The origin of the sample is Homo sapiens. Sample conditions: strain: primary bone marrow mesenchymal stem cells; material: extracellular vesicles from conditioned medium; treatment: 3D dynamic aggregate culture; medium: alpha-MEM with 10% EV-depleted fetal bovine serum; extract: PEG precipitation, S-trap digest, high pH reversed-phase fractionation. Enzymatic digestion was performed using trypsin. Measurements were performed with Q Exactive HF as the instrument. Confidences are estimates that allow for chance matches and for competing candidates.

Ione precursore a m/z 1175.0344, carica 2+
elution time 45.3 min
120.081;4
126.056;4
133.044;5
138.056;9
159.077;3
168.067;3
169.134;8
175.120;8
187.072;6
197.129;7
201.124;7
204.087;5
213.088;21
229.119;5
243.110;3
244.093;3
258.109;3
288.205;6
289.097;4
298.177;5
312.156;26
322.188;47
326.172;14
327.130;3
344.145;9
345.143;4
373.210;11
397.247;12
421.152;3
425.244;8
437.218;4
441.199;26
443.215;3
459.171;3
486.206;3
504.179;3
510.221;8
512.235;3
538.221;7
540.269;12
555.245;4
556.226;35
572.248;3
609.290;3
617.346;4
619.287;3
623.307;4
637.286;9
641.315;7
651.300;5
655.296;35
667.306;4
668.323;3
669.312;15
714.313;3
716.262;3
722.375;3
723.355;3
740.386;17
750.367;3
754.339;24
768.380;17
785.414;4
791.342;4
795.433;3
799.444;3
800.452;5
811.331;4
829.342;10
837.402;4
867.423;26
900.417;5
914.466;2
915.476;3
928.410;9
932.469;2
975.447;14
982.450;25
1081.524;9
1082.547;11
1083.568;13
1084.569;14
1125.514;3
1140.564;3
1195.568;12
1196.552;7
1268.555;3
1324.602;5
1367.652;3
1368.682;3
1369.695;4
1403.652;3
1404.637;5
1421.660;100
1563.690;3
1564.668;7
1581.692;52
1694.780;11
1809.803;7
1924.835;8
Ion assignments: 175.120 y1 +R, 322.188 y2 +F, 437.218 y3 +D, 667.306 y5 +ET, 754.339 y6 +S, 867.423 y7 +I, 982.450 y8 +D, 1081.524 y9 +V, 1195.568 y10 +N, 1324.602 y11 +E, 1421.660 y12 +P, 1581.692 y13 +C(+57.02), 791.342 y13^2, 1694.780 y14 +I, 1809.803 y15 +D, 1924.835 y16 +D, 1125.514 y19^2 +PDI, 197.129 b2 +VP, 312.156 b3 +D, 425.244 b4 +I, 540.269 b5 +D, 655.296 b6 +D, 768.380 b7 +I, 928.410 b8 +C(+57.02), 1268.555 b11 +PEN, 1403.652 y12-18, 1404.637 y12-17, 1563.690 y13-18, 1564.668 y13-17, 637.286 b6-18, 750.367 b7-18, 169.134 a2, 397.247 a4, 740.386 a7, 900.417 a8, 201.124 internal IS, 213.088 internal PD, 229.119 internal DI, 244.093 internal EN, 326.172 internal PDI, 344.145 internal DID, 441.199 internal PDID, 459.171 internal DIDD, 486.206 internal DIC(+57.02)P, 504.179 internal DDIC(+57.02), 555.245 internal PENVD, 556.226 internal PDIDD, 669.312 internal PDIDDI, 120.081 imm(F), 133.044 imm(C(cam))
Peptide: VPDIDDIC(+57.02)PENVDISETDFR
Est. probability: 99%
Modified residues: carbamidomethylation on C8 | Chemical formula: C99H153N25O39S | Matched intensity: 74% | Backbone bonds with an ion: 18 of 19 | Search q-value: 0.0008 | Protein match: Thrombospondin-1 (THBS1, P07996) | Residues the ladder does not order: E16-T17